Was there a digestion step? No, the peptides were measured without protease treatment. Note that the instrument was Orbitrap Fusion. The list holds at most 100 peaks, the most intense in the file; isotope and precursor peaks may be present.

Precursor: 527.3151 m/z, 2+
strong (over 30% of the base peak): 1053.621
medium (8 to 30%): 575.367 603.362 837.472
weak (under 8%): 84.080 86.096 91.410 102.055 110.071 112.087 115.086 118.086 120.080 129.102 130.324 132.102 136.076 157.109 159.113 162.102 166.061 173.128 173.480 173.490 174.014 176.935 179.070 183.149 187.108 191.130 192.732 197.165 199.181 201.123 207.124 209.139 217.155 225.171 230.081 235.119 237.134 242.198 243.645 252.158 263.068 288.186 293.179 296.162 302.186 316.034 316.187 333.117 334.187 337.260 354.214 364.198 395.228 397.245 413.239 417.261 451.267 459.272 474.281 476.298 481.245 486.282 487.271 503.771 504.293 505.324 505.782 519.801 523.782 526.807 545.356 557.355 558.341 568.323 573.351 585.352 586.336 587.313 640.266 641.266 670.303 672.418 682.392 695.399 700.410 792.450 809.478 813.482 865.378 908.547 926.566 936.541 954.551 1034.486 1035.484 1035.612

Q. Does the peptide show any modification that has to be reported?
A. No, none.

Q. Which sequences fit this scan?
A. RLFSVPHVV, 99%

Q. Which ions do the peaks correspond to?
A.
imm(L/I)	86.096
imm(H)	110.071
imm(R-NH3)	112.087
y1	118.086
imm(F)	120.080
y2	217.155
a2	242.198
b4-H2O++	243.645
b5-H2O++	293.179
b5++	302.186
int(VPH)	334.187
y3	354.214
b3	417.261
y4	451.267
a4	476.298
b4-H2O	486.282
b4-NH3	487.271
b4	504.293
a5	575.367
b5-H2O	585.352
b5-NH3	586.336
b5	603.362
a6	672.418
b6	700.410
a7	809.478
b7	837.472
a8	908.547
b8	936.541
precursor	1053.621

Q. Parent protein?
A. Protein HIRA (HIRA, P54198), residues 902 to 910.

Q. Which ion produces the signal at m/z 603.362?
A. Assignment for m/z 603.362: b5, i.e. the first 5 residues (RLFSV), charge 1+.